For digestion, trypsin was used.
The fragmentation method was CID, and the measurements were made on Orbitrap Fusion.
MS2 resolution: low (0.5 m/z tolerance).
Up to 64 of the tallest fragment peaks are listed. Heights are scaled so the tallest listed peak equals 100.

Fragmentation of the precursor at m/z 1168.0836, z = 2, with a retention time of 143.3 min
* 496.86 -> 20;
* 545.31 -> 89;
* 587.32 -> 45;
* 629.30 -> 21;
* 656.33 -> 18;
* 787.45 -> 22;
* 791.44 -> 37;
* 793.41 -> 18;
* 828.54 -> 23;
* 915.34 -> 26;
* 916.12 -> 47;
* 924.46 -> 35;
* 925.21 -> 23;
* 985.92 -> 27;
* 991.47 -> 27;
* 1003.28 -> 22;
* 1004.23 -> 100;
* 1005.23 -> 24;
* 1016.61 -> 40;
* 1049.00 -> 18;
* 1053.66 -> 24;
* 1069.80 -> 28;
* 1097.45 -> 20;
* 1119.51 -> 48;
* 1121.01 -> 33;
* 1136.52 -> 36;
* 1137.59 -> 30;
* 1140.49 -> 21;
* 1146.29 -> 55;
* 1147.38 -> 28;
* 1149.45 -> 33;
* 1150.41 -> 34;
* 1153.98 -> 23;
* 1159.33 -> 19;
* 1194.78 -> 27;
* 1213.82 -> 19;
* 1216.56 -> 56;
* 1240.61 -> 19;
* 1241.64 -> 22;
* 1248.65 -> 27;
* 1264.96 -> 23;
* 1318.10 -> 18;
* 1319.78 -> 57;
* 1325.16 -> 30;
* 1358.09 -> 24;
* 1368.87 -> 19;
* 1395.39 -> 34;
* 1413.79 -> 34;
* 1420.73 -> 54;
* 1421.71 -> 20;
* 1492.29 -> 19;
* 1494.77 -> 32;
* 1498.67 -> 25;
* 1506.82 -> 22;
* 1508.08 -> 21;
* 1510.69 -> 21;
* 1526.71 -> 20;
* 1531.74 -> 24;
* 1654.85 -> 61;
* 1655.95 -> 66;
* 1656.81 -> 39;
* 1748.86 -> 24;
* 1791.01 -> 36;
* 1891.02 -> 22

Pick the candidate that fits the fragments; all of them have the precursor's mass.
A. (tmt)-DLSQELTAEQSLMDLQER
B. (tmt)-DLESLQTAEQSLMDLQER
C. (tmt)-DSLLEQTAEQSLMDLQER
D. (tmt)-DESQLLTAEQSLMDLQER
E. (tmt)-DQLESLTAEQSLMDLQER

Candidate B. b and y ions matched: 11 for A, 14 for B, 12 for C, 11 for D and 11 for E.

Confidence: very strong, 99%
Peak annotations: y4 545.31, y11 1319.78, b9 1216.56, y12 1420.73, y9 1119.51, b3 587.32, b7 1016.61, y6 791.44, b14 1791.01, b11-H2O 1413.79, b8-H2O 1069.80, y10 1248.65, y8 991.47, b6 915.34, y13-NH3 1531.74, y15 1748.86, b5 787.45, y12 iso1 1421.71, b12-H2O 1526.71, precursor-H2O(2+) 1159.33, b4-H2O 656.33